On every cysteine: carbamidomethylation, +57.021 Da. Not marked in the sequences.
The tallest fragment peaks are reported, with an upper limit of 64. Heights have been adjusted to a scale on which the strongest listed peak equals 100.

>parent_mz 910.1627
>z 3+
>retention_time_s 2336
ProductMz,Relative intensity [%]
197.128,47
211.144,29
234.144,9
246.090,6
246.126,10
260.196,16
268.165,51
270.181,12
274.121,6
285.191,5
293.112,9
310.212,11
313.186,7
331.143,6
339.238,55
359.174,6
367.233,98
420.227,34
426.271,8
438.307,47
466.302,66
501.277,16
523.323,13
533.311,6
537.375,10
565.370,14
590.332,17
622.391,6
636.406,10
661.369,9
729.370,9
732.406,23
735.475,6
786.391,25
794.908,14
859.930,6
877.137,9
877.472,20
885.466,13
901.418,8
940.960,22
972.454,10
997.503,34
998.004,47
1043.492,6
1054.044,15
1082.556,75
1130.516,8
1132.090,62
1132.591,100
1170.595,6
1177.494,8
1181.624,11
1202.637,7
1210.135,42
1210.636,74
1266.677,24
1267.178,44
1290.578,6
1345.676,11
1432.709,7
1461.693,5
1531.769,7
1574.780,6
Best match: VPLGVVGIIYESRPNVTSDAAGLCIK
Reliability: high, 99%
Modifications: only the fixed ones | Chemical formula: C121H202N32O37S | Monoisotopic mass: 2727.4629 Da | Share of listed intensity explained: 88% | Bond coverage: 17 of 25 | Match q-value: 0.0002 | From protein: Gamma-glutamyl phosphate reductase (proA, F4LRA8) | Position in protein: 111-136 | Species: Tepidanaerobacter acetatoxydans | Measured neutral mass: 2727.466 Da | Residues the ladder does not order: Y10-E11, S12-R13, P14-D19, I25-K26
Matched peaks: 1132.59 is y21(2+) M+1, 367.23 is b4, 1082.56 is y20(2+), 1210.64 is y23(2+) M+1, 466.30 is b5, 1132.09 is y21(2+), 339.24 is a4, 268.17 is int(PLG), 197.13 is b2, 438.31 is a5, 998.00 is y18(2+) M+1, 1267.18 is y24(2+) M+1, 1210.14 is y23(2+), 420.23 is y3, 997.50 is y18(2+), 211.14 is int(PL), 786.39 is y15-NH3(2+), 1266.68 is y24(2+), 732.41 is y7, 940.96 is y17(2+), 877.47 is y25(3+) M+1, 590.33 is y5, 260.20 is y2, 1054.04 is y19(2+), 565.37 is b6, 794.91 is y15(2+), 523.32 is int(PLGVVG), 270.18 is int(LGV), 310.21 is b3, 1181.62 is y22(2+), 1345.68 is y13, 537.38 is a6, 246.13 is int(LC-CO), 877.14 is y25(3+), 661.37 is y6, 293.11 is int(YE), 313.19 is int(GVVG), 735.48 is b8, 274.12 is int(LC), 533.31 is y4, 622.39 is b7, 331.14 is int(GLC)

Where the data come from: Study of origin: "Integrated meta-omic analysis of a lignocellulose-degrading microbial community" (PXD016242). The sample: organism: SEM1b microbial consortium (Ruminiclostridium thermocellum, Coprothermobacter proteolyticus, Methanothermobacter thermautotrophicus and others); material: cells from culture; medium: spruce cellulose medium; time: 18 h. Proteins were cut into peptides with trypsin. Acquisition details: instrument Q Exactive, fragmentation HCD.